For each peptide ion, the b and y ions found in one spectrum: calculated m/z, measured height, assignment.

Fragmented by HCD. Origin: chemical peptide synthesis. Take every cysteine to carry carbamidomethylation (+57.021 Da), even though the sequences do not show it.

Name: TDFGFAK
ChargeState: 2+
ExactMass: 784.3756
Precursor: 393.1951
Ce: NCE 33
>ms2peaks
m/z=147.113 abundance=4282 assignment=y1
m/z=217.082 abundance=5220 assignment=b2
m/z=218.150 abundance=7739 assignment=y2
m/z=285.158 abundance=294 assignment=y5++
m/z=365.218 abundance=2708 assignment=y3
m/z=422.240 abundance=7441 assignment=y4
m/z=569.308 abundance=10000 assignment=y5
m/z=684.335 abundance=4778 assignment=y6
END

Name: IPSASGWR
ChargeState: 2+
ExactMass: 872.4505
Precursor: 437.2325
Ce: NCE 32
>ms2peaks
m/z=175.119 abundance=748 assignment=y1
m/z=211.144 abundance=667 assignment=b2
m/z=298.176 abundance=126 assignment=b3
m/z=361.198 abundance=76 assignment=y2
m/z=380.690 abundance=9243 assignment=y7++
m/z=418.220 abundance=496 assignment=y3
m/z=505.252 abundance=1727 assignment=y4
m/z=576.289 abundance=3665 assignment=y5
m/z=663.321 abundance=10000 assignment=y6
m/z=760.374 abundance=4326 assignment=y7
END

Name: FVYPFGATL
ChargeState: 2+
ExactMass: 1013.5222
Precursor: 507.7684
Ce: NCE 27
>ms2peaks
m/z=132.102 abundance=9126 assignment=y1
m/z=233.150 abundance=10000 assignment=y2
m/z=247.144 abundance=6128 assignment=b2
m/z=410.207 abundance=1064 assignment=b3
m/z=508.277 abundance=4282 assignment=y5
m/z=605.329 abundance=2759 assignment=y6
m/z=711.350 abundance=1567 assignment=b6
m/z=768.393 abundance=1442 assignment=y7
m/z=782.387 abundance=2942 assignment=b7
END

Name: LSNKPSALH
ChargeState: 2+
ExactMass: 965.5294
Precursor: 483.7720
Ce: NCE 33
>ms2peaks
m/z=156.077 abundance=10000 assignment=y1
m/z=201.123 abundance=526 assignment=b2
m/z=269.161 abundance=581 assignment=y2
m/z=383.714 abundance=512 assignment=y7++
m/z=427.230 abundance=1866 assignment=y4
m/z=524.283 abundance=4331 assignment=y5
m/z=652.378 abundance=804 assignment=y6
m/z=698.383 abundance=958 assignment=b7
m/z=766.421 abundance=912 assignment=y7
m/z=811.467 abundance=830 assignment=b8
m/z=853.453 abundance=1131 assignment=y8
END

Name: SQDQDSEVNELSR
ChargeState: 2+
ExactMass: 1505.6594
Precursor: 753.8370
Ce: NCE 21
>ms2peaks
m/z=175.119 abundance=1490 assignment=y1
m/z=216.098 abundance=9829 assignment=b2
m/z=262.151 abundance=4758 assignment=y2
m/z=331.125 abundance=3384 assignment=b3
m/z=375.235 abundance=3411 assignment=y3
m/z=459.183 abundance=2891 assignment=b4
m/z=504.278 abundance=2089 assignment=y4
m/z=574.210 abundance=3877 assignment=b5
m/z=588.778 abundance=514 assignment=y10++
m/z=618.321 abundance=8071 assignment=y5
m/z=646.292 abundance=3496 assignment=y11++
m/z=661.242 abundance=1236 assignment=b6
m/z=710.321 abundance=784 assignment=y12++
m/z=717.389 abundance=5640 assignment=y6
m/z=790.285 abundance=1975 assignment=b7
m/z=846.432 abundance=3105 assignment=y7
m/z=889.353 abundance=2688 assignment=b8
m/z=933.464 abundance=5884 assignment=y8
m/z=1003.396 abundance=604 assignment=b9
m/z=1048.491 abundance=6514 assignment=y9
m/z=1132.439 abundance=1356 assignment=b10
m/z=1176.549 abundance=2766 assignment=y10
m/z=1245.523 abundance=1251 assignment=b11
m/z=1291.576 abundance=10000 assignment=y11
m/z=1332.555 abundance=634 assignment=b12
END

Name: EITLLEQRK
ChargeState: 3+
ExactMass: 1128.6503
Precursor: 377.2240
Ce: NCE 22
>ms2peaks
m/z=147.113 abundance=64 assignment=y1
m/z=216.140 abundance=194 assignment=y3++
m/z=243.134 abundance=202 assignment=b2
m/z=280.661 abundance=514 assignment=y4++
m/z=337.203 abundance=3308 assignment=y5++
m/z=393.745 abundance=2937 assignment=y6++
m/z=431.272 abundance=308 assignment=y3
m/z=444.269 abundance=10000 assignment=y7++
m/z=457.266 abundance=64 assignment=b4
m/z=500.811 abundance=193 assignment=y8++
m/z=560.315 abundance=632 assignment=y4
m/z=673.399 abundance=892 assignment=y5
m/z=786.483 abundance=24 assignment=y6
END